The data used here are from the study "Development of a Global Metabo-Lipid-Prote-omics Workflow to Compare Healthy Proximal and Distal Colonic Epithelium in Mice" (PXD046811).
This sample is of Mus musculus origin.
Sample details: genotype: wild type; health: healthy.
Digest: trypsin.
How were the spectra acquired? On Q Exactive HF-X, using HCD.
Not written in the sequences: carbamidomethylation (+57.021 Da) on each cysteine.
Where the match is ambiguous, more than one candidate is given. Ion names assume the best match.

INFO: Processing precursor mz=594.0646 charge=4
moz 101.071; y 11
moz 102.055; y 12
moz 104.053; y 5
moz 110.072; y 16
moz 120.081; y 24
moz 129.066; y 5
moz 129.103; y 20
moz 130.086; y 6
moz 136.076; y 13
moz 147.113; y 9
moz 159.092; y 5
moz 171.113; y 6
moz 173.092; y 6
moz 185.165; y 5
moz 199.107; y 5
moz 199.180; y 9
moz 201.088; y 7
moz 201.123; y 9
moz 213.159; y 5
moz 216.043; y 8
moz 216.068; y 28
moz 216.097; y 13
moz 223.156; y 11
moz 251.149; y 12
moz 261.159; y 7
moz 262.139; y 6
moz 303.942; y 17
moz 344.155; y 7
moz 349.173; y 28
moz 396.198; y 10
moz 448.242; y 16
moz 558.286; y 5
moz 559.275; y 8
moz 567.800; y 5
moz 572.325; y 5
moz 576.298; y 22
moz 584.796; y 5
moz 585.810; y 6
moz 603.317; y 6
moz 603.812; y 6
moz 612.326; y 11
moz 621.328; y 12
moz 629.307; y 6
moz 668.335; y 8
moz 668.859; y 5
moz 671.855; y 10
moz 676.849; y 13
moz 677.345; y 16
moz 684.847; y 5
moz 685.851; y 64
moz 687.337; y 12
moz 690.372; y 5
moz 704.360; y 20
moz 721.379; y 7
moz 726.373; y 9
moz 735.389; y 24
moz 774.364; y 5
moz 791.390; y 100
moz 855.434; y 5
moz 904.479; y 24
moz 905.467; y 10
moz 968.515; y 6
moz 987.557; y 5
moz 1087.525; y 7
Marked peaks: 147.113: y1 | 262.139: y2 | 349.173: y3 | 448.242: y4 | 576.298: y5 | 704.360: y6 | 791.390: y7 | 396.198: y7^2+ | 904.479: y8 | 251.149: b2 | 855.434: b7 | 968.515: b8 | 585.810: b10^2+ | 621.328: b11^2+ | 685.851: b12^2+ | 735.389: b13^2+ | 129.103: y1-H2O | 130.086: y1-NH3 | 558.286: y5-H2O | 559.275: y5-NH3 | 687.337: y6-NH3 | 774.364: y7-NH3 | 612.326: b11-H2O^2+ | 676.849: b12-H2O^2+ | 677.345: b12-NH3^2+ | 726.373: b13-H2O^2+ | 223.156: a2 | 173.092: int. TA | 185.165: int. VI-CO | 201.088: int. AE | 201.123: int. IS | 213.159: int. VI | 216.097: int. SQ | 261.159: int. FL | 344.155: int. SQQ | 101.071: Q immonium | 102.055: E immonium | 110.072: H immonium | 120.081: F immonium
Interpretation: HIDDKVFLTTAEVISQQVSDK - firm
Chemical formula: C104H169N27O36 | Theoretical neutral mass: 2372.2224 Da | Error: +2.9 ppm | Explained intensity: 76% | Backbone bonds with an ion: 14 of 20 | From protein: NADP-dependent malic enzyme (Me1, P06801) | Position in protein: 472-492 | Organism: Mus musculus | Observed mass: 2372.229 Da | Residues whose order the peaks leave open: H1-I2, D3-F7